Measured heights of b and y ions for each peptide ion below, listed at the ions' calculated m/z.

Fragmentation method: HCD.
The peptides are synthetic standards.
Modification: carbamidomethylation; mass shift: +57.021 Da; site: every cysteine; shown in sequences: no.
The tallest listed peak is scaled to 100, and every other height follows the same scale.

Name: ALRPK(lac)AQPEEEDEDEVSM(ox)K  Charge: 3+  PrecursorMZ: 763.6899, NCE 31
147.113	14	y1
185.128	4	b2
294.148	12	y2
319.703	7	b5++
341.230	23	b3
355.221	8	b6++
381.180	26	y3
419.251	31	b7++
427.184	1	y7++
467.777	8	b8++
480.249	16	y4
532.298	4	b9++
596.820	5	b10++
609.291	8	y5
613.740	1	y10++
638.398	14	b5
709.436	21	b6
724.318	13	y6
726.788	24	y12++
826.336	1	y14++
837.494	100	b7
853.361	8	y7
968.388	12	y8
974.920	2	y16++
998.461	1	b17++
1063.589	4	b9
1097.430	15	y9
1192.632	6	b10
1226.473	6	y10
1355.516	4	y11
1452.568	10	y12

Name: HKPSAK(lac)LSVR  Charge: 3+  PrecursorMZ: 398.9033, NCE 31
175.119	94	y1
225.627	3	b4++
237.655	3	y4++
266.161	34	b2
274.187	8	y2
337.713	6	y5++
361.219	100	y3
417.745	3	b7++
450.246	13	b4
465.274	3	y8++
474.303	78	y4
521.283	12	b5
529.322	10	y9++
674.420	17	y5
721.399	4	b6
745.457	1	y6
832.489	4	y7
834.483	1	b7
921.515	1	b8

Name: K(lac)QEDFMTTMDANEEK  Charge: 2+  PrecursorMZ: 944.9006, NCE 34
147.113	28	y1
276.155	9	y2
329.182	100	b2
405.198	10	y3
458.225	34	b3
519.241	33	y4
573.251	29	b4
590.278	51	y5
705.305	44	y6
836.345	34	y7
937.393	40	y8
1038.441	71	y9
1169.481	57	y10
1316.550	35	y11
1431.577	32	y12
1560.619	51	y13

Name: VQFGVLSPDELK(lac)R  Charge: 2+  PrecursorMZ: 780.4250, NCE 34
175.119	17	y1
228.134	61	b2
375.203	6	b3
375.235	6	y2
415.224	3	y6++
432.224	15	b4
458.740	2	y7++
488.319	9	y3
531.293	5	b5
617.362	24	y4
644.377	1	b6
732.389	6	y5
829.441	68	y6
916.473	87	y7
1029.557	100	y8
1128.626	17	y9
1185.647	55	y10
1332.716	86	y11

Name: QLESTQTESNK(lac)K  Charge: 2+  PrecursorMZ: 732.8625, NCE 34
147.113	100	y1
242.150	59	b2
347.229	33	y2
548.304	57	y4
677.346	29	y5
778.394	89	y6
1007.500	44	y8
1094.532	76	y9
1223.575	79	y10

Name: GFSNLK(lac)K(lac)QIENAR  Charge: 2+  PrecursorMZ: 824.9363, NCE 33
175.119	24	y1
205.097	17	b2
246.156	9	y2
292.129	5	b3
360.199	22	y3
406.172	4	b4
489.242	33	y4
519.256	12	b5
565.812	5	y8++
602.326	32	y5
719.372	5	b6
730.384	56	y6
919.488	2	b7
930.500	100	y7
1130.616	84	y8
1243.700	23	y9
1357.743	10	y10
1444.775	10	y11

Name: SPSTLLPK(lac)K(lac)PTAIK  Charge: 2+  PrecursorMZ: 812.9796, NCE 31
147.113	13	y1
185.092	17	b2
260.197	8	y2
272.124	12	b3
331.234	12	y3
373.172	1	b4
486.256	57	b5
513.813	4	y8++
529.334	17	y5
599.340	15	b6
647.866	8	b11++
696.393	7	b7
729.451	15	y6
769.464	7	y13++
1026.619	100	y8
1096.625	15	b9
1139.703	13	y9
1193.678	23	b10
1252.787	4	y10

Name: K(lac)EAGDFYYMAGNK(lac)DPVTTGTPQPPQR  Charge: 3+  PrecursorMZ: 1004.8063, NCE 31
175.119	19	y1
249.145	9	y4++
330.166	15	b2
361.701	23	y6++
400.230	3	y3
401.203	6	b3
412.225	11	y7++
458.225	5	b4
497.283	100	y4
541.783	3	y10++
573.251	17	b5
591.317	2	y11++
625.342	6	y5
639.844	13	y12++
653.276	10	b11++
720.320	17	b6
722.394	66	y6
823.442	15	y7
854.437	7	y15++
880.464	33	y8
883.383	16	b7
981.511	26	y9
1016.454	3	b17++
1046.447	6	b8
1082.559	52	y10
1177.487	10	b9
1181.627	9	y11
1248.524	2	b10
1278.680	37	y12
1305.546	5	b11
1306.608	2	y23++
1393.707	9	y13
1419.650	3	b25++
1619.705	2	b13
1707.866	1	y15
1734.732	3	b14
1764.887	1	y16

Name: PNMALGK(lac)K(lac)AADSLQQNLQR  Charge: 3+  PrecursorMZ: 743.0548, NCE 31
175.119	100	y1
212.103	27	b2
303.178	16	y2
343.143	21	b3
414.181	38	b4
416.262	18	y3
492.763	12	b8++
527.265	36	b5
530.305	35	y4
551.286	8	y9++
658.363	74	y5
721.371	3	b13++
784.402	34	b7
785.401	18	b14++
786.422	67	y6
849.430	1	b15++
899.506	28	y7
906.451	6	b16++
984.518	13	b8
986.538	25	y8
1008.531	3	y17++
1055.555	7	b9
1065.552	2	y18++
1101.565	15	y9
1126.593	12	b10
1172.602	26	y10
1241.620	8	b11
1243.639	19	y11